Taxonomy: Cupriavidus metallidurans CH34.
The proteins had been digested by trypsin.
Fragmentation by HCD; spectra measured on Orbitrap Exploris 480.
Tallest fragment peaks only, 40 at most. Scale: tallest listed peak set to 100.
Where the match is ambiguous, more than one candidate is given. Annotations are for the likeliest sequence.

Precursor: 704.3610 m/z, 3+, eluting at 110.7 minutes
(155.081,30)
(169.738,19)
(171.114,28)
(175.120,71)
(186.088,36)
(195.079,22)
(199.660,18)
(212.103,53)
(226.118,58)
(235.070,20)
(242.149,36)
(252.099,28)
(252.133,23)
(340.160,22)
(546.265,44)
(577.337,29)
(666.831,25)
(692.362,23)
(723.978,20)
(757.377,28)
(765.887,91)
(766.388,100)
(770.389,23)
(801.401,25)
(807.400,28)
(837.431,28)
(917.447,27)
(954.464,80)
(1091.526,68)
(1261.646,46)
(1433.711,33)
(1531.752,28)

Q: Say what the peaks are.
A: y14(2+) iso1 (766.388), y14(2+) (765.887), y8 (954.464), y1 (175.120), y9 (1091.526), PGA internal (226.118), b2 (212.103), y11 (1261.646), y9(2+) (546.265), AVA internal (242.149), y13 (1433.711), PG internal (155.081), y5 (577.337), y14-17(2+) (757.377), AV internal (171.114), y7 (807.400), b3-17 (252.099), y15(2+) (801.401), y12(2+) (666.831), y6 (692.362), b4 (340.160), b2-17 (195.079)

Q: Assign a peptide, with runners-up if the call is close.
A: NPGAVAAPTAGLHFDDALFAR
Confidence: 99%

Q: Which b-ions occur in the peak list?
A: b2 and b4.

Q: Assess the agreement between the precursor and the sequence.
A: Theory gives m/z 704.3605; the error is then +0.7 ppm.